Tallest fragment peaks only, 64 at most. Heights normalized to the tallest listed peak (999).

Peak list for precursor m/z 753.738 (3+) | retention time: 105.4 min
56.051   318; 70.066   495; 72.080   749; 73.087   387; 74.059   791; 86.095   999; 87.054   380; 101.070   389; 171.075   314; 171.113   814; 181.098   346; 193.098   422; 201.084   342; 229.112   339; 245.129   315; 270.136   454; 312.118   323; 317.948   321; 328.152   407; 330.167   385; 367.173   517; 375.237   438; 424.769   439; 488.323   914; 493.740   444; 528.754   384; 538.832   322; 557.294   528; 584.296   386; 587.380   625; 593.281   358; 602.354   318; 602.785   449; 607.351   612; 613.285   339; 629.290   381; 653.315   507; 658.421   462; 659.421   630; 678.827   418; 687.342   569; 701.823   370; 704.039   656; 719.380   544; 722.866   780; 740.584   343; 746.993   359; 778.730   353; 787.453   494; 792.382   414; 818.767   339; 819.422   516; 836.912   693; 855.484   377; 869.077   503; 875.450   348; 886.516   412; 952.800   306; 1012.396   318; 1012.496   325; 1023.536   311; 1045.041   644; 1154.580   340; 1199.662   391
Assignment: unknown

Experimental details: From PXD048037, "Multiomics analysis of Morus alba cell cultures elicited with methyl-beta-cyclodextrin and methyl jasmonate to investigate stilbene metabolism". The sample was obtained from Morus alba. Sample conditions: material: suspension culture cells; extract: total protein, phenol extraction, tryptic digest. Proteolytic enzyme: trypsin. Recorded with CID fragmentation (instrument: 6550 iFunnel Q-TOF LC/MS).